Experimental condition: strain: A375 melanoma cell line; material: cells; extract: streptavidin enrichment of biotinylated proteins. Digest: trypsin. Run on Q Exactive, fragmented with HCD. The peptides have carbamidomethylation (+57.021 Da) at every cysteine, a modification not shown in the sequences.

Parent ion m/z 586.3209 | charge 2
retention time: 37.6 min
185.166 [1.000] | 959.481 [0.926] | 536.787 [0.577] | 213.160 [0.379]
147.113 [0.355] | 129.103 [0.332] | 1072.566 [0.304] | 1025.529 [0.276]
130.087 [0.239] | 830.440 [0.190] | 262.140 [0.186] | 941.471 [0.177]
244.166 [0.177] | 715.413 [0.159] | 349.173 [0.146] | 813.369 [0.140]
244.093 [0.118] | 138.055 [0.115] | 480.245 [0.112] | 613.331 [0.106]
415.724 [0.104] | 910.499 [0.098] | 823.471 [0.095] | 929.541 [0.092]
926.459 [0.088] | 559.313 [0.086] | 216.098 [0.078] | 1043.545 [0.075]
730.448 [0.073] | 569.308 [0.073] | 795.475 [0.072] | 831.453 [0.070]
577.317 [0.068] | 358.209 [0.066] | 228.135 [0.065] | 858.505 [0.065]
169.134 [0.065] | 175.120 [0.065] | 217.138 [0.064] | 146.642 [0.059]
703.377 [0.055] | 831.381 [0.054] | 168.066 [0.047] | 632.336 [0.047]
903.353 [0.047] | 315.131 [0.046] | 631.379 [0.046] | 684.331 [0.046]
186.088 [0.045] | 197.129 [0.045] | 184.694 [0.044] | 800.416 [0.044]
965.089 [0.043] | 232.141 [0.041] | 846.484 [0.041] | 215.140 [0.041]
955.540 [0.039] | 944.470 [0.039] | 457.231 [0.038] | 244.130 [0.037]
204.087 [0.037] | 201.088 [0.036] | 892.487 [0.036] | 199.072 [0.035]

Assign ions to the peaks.
147.11 [y1 +K] | 262.14 [y2 +D] | 349.17 [y3 +S] | 559.31 [y5 +PL] | 715.41 [y6 +R] | 358.21 [y6++] | 830.44 [y7 +D] | 415.72 [y7++] | 959.48 [y8 +E] | 480.25 [y8++] | 1072.57 [y9 +L] | 536.79 [y9++] | 213.16 [b2 +VL] | 457.23 [b4 +ED] | 613.33 [b5 +R] | 823.47 [b7 +PL] | 910.50 [b8 +S] | 1025.53 [b9 +D] | 129.10 [y1-H2O] | 130.09 [y1-NH3] | 244.13 [y2-H2O] | 941.47 [y8-H2O] | 892.49 [b8-H2O] | 185.17 [a2] | 795.48 [a7] | 577.32 [p-H2O++]

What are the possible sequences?
VLEDRPLSDK (almost certain)

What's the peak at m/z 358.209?
The peak at m/z 358.209 belongs to y6++, i.e. the last 6 residues (RPLSDK), charge 2+.

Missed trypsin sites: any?
It has none.

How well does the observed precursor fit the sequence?
Calculated m/z 586.3195 implies an error of +2.4 ppm.